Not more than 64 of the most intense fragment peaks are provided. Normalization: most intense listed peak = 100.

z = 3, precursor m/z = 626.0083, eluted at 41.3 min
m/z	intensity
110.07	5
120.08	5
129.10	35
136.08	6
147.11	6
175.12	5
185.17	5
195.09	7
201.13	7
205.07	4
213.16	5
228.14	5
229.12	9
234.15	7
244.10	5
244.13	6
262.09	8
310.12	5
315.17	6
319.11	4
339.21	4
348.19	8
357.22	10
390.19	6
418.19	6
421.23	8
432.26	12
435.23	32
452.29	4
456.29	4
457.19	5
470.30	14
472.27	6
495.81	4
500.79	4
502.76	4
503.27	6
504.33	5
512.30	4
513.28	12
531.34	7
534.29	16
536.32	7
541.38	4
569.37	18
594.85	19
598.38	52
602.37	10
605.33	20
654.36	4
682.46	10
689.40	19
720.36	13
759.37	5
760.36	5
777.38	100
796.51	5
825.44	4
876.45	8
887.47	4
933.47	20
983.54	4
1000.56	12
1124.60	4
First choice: IDKIVLNM(+15.99)GVGDAVSNSK, high
Molecular formula: C79H138N22O28S
Theoretical neutral mass: 1874.9772 Da
Precursor mass error: +13.8 ppm
Species: Leuconostoc gelidum
Precursor neutral mass: 1875.003 Da
Order not fixed by the main ion series: I1-D2
Fragment annotation: [(129.10, "y1-H2O"), (147.11, "y1"), (185.17, "internal IV-CO"), (201.13, "a2"), (205.07, "internal M(+15.99)G"), (213.16, "internal IV"), (228.14, "internal LN"), (229.12, "b2"), (234.15, "y2"), (244.10, "internal GDA"), (244.13, "internal DK"), (262.09, "internal NM(+15.99)"), (319.11, "internal NM(+15.99)G"), (339.21, "b3-H2O"), (348.19, "y3"), (357.22, "b3"), (435.23, "y4"), (452.29, "b4-H2O"), (456.29, "internal DKIV"), (470.30, "b4"), (472.27, "b8²⁺"), (500.79, "b9²⁺"), (534.29, "y5"), (541.38, "a5"), (569.37, "b5"), (605.33, "y6"), (682.46, "b6"), (720.36, "y7"), (759.37, "y8-H2O"), (760.36, "y8-NH3"), (777.38, "y8"), (796.51, "b7"), (876.45, "y9"), (933.47, "y10"), (983.54, "b9-NH3"), (1000.56, "b9")]

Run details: Experimental condition: material: bacterial cells; medium: meat simulation medium; time: exponential growth phase. The protease here was trypsin. Note that the data were acquired on Q Exactive HF-X with HCD fragmentation.